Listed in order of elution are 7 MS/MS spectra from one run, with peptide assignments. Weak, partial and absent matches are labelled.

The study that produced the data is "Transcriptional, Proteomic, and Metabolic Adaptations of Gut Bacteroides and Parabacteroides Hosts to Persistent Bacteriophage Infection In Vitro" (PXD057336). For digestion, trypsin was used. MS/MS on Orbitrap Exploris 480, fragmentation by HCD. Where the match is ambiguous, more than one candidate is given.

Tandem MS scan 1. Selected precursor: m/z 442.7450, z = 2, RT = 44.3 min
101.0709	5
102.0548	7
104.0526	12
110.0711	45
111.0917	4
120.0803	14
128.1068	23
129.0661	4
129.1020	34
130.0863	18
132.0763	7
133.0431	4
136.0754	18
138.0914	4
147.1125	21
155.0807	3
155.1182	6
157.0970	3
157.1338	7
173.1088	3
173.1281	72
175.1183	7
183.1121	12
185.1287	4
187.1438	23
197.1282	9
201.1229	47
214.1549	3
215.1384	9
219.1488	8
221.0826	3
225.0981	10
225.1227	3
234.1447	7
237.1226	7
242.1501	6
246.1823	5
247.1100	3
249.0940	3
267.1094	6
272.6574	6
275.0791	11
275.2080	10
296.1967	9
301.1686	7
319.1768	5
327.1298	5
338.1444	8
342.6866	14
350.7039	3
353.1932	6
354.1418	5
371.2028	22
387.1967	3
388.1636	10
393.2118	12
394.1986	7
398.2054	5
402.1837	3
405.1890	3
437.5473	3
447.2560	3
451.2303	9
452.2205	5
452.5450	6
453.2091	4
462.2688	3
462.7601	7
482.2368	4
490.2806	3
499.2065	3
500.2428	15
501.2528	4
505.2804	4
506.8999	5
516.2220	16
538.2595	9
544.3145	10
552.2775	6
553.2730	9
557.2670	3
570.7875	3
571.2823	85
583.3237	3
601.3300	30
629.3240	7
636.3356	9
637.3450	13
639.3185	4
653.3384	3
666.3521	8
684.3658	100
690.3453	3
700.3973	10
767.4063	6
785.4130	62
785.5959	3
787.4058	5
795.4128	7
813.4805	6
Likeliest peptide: VTIAEHSK
How sure: near certain, 99%
Not ruled out: n/a
Labelled peaks: y1 = 147.1125 | y2 = 234.1447 | y3 = 371.2028 | y4 = 500.2428 | y5 = 571.2823 | y6 = 684.3658 | y6 2+ = 342.6866 | y7 = 785.4130 | y7 2+ = 393.2118 | b2 = 201.1229 | y1-H2O = 129.1020 | y1-NH3 = 130.0863 | y3-H2O = 353.1932 | y4-H2O = 482.2368 | y5-H2O = 553.2730 | y6-H2O = 666.3521 | y7-H2O = 767.4063 | b2-H2O = 183.1121 | b3-H2O = 296.1967 | a2 = 173.1281 | int. IA-CO = 157.1338 | int. IA = 185.1287 | int. TI-CO = 187.1438 | int. TI-H2O = 197.1282 | int. TI = 215.1384 | int. HS = 225.0981 | int. EH = 267.1094 | int. AEH = 338.1444 | int. EHS = 354.1418 | int. IAEH = 451.2303 | imm(E) = 102.0548 | imm(H) = 110.0711

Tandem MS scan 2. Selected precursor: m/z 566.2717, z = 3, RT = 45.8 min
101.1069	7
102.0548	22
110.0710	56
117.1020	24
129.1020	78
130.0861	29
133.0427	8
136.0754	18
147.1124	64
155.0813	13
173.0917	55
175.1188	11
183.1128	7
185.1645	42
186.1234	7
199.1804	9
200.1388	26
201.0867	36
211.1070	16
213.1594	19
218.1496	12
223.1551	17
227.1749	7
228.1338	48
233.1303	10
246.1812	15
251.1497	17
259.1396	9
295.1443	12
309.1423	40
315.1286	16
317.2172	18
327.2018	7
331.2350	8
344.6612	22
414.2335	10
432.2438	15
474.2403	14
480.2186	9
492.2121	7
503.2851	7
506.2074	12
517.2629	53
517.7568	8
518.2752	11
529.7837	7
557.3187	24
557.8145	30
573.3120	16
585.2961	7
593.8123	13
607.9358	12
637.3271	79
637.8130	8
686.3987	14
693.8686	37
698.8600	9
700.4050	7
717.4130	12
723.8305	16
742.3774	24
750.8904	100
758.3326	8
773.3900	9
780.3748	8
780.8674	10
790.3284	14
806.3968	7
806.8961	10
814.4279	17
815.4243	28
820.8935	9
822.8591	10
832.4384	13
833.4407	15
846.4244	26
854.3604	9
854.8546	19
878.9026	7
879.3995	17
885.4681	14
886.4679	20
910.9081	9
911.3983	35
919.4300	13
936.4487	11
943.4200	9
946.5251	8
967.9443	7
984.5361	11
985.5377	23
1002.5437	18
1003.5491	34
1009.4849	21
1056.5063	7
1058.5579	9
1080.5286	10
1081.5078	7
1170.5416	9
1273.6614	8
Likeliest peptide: HLGN(+0.98)GHAYC(+57.02)LVNGQR
How sure: very likely, 95%
Not ruled out: n/a
Labelled peaks: y1 = 175.1188 | y4 = 474.2403 | y5 = 573.3120 | y6 = 686.3987 | y7 = 846.4244 | y8 = 1009.4849 | y9 = 1080.5286 | y11 2+ = 637.8130 | y13 2+ = 723.8305 | y14 2+ = 780.3748 | b2 = 251.1497 | b5 = 480.2186 | b6 2+ = 309.1423 | b7 2+ = 344.6612 | b9 2+ = 506.2074 | a2 = 223.1551 | imm(H) = 110.0710 | imm(C(cam)) = 133.0427 | imm(Y) = 136.0754

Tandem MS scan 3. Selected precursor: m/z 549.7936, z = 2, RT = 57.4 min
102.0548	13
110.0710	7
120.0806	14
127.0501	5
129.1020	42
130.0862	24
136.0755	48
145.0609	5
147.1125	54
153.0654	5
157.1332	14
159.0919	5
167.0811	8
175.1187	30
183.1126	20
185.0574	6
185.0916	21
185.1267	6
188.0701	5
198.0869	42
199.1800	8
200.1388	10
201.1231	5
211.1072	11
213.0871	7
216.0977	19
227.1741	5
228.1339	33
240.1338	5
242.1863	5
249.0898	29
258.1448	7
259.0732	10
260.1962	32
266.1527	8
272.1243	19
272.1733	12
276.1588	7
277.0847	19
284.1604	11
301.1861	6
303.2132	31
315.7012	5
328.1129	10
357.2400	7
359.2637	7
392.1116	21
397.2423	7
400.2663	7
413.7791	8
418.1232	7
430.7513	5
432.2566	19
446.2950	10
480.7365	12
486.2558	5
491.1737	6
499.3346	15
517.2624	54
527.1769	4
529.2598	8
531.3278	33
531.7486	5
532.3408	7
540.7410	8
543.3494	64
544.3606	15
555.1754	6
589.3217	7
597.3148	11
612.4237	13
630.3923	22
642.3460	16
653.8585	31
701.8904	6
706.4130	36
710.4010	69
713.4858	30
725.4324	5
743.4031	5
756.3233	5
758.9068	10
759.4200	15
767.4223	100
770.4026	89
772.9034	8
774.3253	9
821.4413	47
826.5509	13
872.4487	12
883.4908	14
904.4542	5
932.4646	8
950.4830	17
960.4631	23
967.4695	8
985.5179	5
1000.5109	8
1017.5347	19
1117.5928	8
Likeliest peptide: GSALGALN(-17.03)GVEK
How sure: likely, 70%
Not ruled out: something else (long shot, 30%)
Labelled peaks: y1 = 147.1125 | y2 = 276.1588 | y5 = 529.2598 | y6 = 642.3460 | y8 = 770.4026 | y9 = 883.4908 | b2 = 145.0609 | b3 = 216.0977 | y1-H2O = 129.1020 | y1-NH3 = 130.0862 | y2-H2O = 258.1448 | b2-H2O = 127.0501 | b3-H2O = 198.0869 | imm(E) = 102.0548

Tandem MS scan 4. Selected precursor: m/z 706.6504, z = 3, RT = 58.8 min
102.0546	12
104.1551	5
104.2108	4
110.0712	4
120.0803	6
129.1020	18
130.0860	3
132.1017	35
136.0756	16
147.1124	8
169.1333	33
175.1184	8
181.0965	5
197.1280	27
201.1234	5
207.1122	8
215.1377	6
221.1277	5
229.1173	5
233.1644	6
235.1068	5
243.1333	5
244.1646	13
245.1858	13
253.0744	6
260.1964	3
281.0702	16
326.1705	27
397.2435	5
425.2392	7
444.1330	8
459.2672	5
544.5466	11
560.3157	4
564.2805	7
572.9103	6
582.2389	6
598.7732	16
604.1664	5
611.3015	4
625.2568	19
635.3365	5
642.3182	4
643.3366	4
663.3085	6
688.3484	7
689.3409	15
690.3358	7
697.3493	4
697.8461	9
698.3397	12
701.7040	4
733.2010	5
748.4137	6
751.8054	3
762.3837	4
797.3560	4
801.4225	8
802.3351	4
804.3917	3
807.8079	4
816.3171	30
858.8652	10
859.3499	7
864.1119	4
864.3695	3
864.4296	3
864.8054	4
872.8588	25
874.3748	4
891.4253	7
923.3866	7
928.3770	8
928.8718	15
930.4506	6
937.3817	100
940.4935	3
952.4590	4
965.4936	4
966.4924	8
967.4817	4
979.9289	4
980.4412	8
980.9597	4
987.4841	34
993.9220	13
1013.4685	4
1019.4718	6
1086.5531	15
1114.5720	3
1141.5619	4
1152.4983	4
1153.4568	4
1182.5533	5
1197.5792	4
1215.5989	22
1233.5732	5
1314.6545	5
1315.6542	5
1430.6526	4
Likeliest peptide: C(+39.99)HYC(+57.02)EKEQNRNEIEII
How sure: likely, 75%
Not ruled out: something else (long shot, 25%)
Labelled peaks: y1 = 132.1017 | y2 = 245.1858 | b2 = 281.0702 | b3 = 444.1330 | b4 = 604.1664 | b5 = 733.2010 | b11 2+ = 751.8054 | b12 2+ = 816.3171 | b13 2+ = 872.8588 | b14 2+ = 937.3817 | b15 2+ = 993.9220 | b12-NH3 2+ = 807.8079 | b14-H2O 2+ = 928.3770 | b14-NH3 2+ = 928.8718 | a2 = 253.0744 | imm(E) = 102.0546 | imm(H) = 110.0712 | imm(Y) = 136.0756

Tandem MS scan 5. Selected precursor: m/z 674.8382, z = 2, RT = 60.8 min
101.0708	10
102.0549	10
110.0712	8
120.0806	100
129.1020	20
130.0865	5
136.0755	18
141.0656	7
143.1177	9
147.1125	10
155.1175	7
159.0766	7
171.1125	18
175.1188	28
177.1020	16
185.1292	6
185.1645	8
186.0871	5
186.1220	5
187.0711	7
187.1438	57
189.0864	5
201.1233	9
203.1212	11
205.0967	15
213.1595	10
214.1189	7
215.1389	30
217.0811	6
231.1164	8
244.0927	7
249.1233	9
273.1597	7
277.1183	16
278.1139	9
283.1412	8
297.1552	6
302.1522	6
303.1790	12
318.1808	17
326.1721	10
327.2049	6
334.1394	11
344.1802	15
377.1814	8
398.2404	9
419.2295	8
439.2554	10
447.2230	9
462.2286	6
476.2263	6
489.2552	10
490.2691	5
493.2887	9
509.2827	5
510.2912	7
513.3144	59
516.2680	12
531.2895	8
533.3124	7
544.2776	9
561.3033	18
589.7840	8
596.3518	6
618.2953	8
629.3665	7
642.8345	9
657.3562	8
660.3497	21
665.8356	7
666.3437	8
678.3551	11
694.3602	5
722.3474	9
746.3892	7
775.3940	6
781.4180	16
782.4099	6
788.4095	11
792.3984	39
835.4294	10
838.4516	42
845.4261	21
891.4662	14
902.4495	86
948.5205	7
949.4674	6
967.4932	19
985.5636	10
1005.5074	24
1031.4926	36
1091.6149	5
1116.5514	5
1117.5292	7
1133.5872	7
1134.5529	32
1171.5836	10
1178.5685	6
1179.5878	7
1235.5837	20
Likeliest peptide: IGFEGGQM(+15.99)PIQR
How sure: likely, 75%
Not ruled out: something else (long shot, 25%)
Labelled peaks: y1 = 175.1188 | y2 = 303.1790 | y4 = 513.3144 | y5 = 660.3497 | y6 = 788.4095 | y7 = 845.4261 | y8 = 902.4495 | y9 = 1031.4926 | y10 = 1178.5685 | y10 2+ = 589.7840 | y11 = 1235.5837 | y11 2+ = 618.2953 | b2 = 171.1125 | b3 = 318.1808 | b4 = 447.2230 | y5-CH4SO = 596.3518 | y8-CH4SO = 838.4516 | y9-CH4SO = 967.4932 | y11-CH4SO = 1171.5836 | a2 = 143.1177 | a4 = 419.2295 | precursor-CH4SO 2+ = 642.8345 | precursor-H2O 2+ = 665.8356 | int. EGG = 244.0927 | int. GFE = 334.1394 | imm(Q) = 101.0708 | imm(E) = 102.0549 | imm(F) = 120.0806

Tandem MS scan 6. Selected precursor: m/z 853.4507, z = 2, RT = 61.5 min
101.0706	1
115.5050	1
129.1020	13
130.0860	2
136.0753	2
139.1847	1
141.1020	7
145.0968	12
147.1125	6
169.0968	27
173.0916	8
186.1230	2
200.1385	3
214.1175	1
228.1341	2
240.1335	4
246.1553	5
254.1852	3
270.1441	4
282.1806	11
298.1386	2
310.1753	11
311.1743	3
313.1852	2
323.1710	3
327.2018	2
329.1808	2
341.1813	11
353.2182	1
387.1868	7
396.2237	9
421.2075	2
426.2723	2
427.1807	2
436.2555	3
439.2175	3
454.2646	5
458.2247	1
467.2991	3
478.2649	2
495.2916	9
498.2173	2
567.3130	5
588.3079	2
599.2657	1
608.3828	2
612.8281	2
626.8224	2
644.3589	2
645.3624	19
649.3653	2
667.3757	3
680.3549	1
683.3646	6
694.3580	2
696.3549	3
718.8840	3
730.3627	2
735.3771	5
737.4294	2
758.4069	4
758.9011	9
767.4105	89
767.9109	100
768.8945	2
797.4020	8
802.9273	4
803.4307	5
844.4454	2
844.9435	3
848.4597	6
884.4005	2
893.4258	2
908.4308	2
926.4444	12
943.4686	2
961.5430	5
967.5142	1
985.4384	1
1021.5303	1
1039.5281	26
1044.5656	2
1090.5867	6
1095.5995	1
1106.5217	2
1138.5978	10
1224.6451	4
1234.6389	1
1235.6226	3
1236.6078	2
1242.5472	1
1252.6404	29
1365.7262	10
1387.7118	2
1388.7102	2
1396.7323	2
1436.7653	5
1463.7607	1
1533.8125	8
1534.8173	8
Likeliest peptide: TAPAINVLETEKEYK
How sure: near certain, 99%
Not ruled out: n/a
Labelled peaks: y1 = 147.1125 | y2 = 310.1753 | y3 = 439.2175 | y4 = 567.3130 | y5 = 696.3549 | y6 = 797.4020 | y7 = 926.4444 | y8 = 1039.5281 | y9 = 1138.5978 | y10 = 1252.6404 | y10 2+ = 626.8224 | y11 = 1365.7262 | y11 2+ = 683.3646 | y12 = 1436.7653 | y12 2+ = 718.8840 | y13 = 1533.8125 | y13 2+ = 767.4105 | y14 2+ = 802.9273 | b2 = 173.0916 | b3 = 270.1441 | b4 = 341.1813 | b5 = 454.2646 | b7 = 667.3757 | b13 = 1396.7323 | y1-H2O = 129.1020 | y1-NH3 = 130.0860 | y3-H2O = 421.2075 | y7-H2O = 908.4308 | y10-H2O = 1234.6389 | y10-NH3 = 1235.6226 | y13-H2O 2+ = 758.4069 | y13-NH3 2+ = 758.9011 | b4-H2O = 323.1710 | b5-H2O = 436.2555 | b7-H2O = 649.3653 | a2 = 145.0968 | a4 = 313.1852 | a5 = 426.2723 | precursor-H2O 2+ = 844.4454 | precursor-NH3 2+ = 844.9435 | int. AP-CO = 141.1020 | int. AP = 169.0968 | int. NV-CO = 186.1230 | int. IN-CO = 200.1385 | int. NV = 214.1175 | int. IN = 228.1341 | int. APA = 240.1335 | int. PAI = 282.1806 | int. INV = 327.2018 | int. APAI = 353.2182 | int. EKE = 387.1868 | int. PAIN = 396.2237 | int. PAINV = 495.2916 | imm(Y) = 136.0753 | y13 2+ M+1 = 767.9109 | y14 2+ M+1 = 803.4307 | y13 M+1 = 1534.8173

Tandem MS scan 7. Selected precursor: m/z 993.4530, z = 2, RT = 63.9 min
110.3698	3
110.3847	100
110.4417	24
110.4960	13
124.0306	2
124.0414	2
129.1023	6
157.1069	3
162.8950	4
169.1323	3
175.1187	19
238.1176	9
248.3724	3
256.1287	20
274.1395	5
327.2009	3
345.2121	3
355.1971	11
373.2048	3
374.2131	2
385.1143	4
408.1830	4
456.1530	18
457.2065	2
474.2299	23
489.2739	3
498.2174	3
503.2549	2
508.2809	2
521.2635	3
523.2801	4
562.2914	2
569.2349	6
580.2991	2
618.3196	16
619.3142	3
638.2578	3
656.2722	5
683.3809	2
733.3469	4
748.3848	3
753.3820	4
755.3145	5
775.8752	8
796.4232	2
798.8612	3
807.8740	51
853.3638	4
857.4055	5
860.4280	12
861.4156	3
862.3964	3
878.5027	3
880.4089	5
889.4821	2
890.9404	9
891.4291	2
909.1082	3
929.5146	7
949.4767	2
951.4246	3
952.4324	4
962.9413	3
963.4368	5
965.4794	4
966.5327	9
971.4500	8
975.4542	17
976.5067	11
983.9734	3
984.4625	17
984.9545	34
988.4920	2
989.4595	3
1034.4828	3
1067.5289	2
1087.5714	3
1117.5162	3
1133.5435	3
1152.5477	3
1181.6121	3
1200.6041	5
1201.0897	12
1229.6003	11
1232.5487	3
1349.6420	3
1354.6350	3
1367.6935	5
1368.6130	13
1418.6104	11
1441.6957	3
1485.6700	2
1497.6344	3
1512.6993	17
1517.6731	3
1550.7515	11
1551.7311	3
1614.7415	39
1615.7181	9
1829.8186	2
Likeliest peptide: RTTDYSEVGMPDETVGAR with an M+2 precursor
How sure: long shot, 35%
Not ruled out: something else (likely, 65%)
Labelled peaks: y1 = 175.1187 | y9 = 975.4542 | b4 = 474.2299 | b7 = 853.3638 | b8 = 952.4324 | y1-H2O = 157.1069 | b4-NH3 = 457.2065